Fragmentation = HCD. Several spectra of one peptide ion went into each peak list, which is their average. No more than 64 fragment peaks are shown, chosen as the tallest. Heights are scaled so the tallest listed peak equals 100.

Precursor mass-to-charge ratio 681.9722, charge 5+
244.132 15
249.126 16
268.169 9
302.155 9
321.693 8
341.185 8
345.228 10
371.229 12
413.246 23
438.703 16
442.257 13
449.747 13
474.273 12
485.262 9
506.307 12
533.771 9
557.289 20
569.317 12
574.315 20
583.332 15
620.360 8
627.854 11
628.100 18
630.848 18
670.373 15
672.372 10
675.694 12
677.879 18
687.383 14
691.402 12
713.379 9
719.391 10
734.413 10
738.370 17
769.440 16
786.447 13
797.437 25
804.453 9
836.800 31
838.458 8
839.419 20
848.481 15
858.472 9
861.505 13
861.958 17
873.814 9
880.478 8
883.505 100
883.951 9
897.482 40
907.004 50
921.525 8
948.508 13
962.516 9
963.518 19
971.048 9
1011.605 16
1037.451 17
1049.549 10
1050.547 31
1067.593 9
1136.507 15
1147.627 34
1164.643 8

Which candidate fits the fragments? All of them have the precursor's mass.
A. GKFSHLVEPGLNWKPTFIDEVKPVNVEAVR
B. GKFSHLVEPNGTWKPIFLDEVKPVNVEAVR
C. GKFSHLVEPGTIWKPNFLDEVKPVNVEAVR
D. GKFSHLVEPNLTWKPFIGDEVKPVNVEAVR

The answer is A, GKFSHLVEPGLNWKPTFIDEVKPVNVEAVR.

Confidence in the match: confident
Annotated peaks: y3+ 345.23 | y4+ 474.27 | y6+ 687.38 | y7+ 786.45 | y8+ 883.51 | y8++ 442.26 | y9+ 1011.61 | y9++ 506.31 | y11++ 620.36 | y12++ 677.88 | y13++ 734.41 | y15++ 858.47 | y16++ 907.00 | y17++ 971.05 | y21+++ 804.45 | y22+++ 836.80 | b5+ 557.29 | b6+ 670.37 | b7+ 769.44 | b8++ 449.75 | b11++ 583.33 | b14++ 797.44 | b8-H2O+ 880.48 | b11-H2O+ 1147.63 | b11-H2O++ 574.32 | internal-TF 249.13 | internal-PGL 268.17 | internal-FSHL 485.26